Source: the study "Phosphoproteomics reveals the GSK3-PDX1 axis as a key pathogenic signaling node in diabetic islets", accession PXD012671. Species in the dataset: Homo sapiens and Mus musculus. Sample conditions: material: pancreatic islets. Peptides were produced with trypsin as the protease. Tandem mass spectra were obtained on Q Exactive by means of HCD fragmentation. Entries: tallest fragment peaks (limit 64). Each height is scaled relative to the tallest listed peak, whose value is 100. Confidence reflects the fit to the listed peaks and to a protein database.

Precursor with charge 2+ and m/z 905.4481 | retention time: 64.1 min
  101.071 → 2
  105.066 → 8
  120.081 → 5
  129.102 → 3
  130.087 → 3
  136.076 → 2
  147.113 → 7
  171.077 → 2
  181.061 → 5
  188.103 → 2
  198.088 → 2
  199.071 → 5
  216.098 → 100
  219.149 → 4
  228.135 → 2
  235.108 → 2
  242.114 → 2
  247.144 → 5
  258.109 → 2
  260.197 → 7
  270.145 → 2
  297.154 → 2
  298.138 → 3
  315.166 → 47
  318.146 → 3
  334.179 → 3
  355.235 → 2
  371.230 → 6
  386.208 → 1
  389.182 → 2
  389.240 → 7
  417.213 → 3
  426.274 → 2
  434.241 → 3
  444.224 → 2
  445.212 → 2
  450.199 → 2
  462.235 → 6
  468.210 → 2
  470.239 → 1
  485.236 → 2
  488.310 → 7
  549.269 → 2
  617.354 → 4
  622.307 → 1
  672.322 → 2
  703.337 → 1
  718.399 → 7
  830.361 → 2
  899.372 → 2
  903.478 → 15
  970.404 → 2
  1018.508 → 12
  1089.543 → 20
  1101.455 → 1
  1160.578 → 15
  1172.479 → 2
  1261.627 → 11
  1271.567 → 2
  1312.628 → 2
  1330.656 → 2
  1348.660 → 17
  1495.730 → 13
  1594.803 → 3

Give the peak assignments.
101.071 imm Q; 120.081 imm F; 129.102 y(1)-H2O; 130.087 y(1)-NH3; 147.113 y(1); 188.103 a(2); 198.088 b(2)-H2O; 199.071 b(2)-NH3; 216.098 b(2); 219.149 int VF-CO; 228.135 int QV; 235.108 int FS; 247.144 int VF; 258.109 int AAD; 260.197 y(2); 297.154 b(3)-H2O; 298.138 b(3)-NH3; 315.166 b(3); 334.179 int VFS; 371.230 y(3)-H2O; 389.240 y(3); 434.241 a(4); 444.224 b(4)-H2O; 445.212 b(4)-NH3; 462.235 b(4); 488.310 y(4); 549.269 b(5); 617.354 y(5); 622.307 y(12)-H2O 2+; 703.337 b(7)-H2O; 718.399 y(6); 903.478 y(8); 1018.508 y(9); 1089.543 y(10); 1160.578 y(11); 1261.627 y(12); 1330.656 y(13)-H2O; 1348.660 y(13); 1495.730 y(14); 1594.803 y(15)

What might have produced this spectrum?
SQVFSTAADGQTQ[+0.9840]VEIK (confidence 99%)

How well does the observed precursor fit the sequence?
With a calculated m/z of 905.4469, the error comes to +1.3 ppm.

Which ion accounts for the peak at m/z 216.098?
You are looking at b(2) at m/z 216.098, which corresponds to the first 2 residues (SQ), charge 1+.

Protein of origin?
Stress-70 protein, mitochondrial (HSPA9, P38646, Homo sapiens), residues 469 to 485; number of other genes with the same peptide: 1.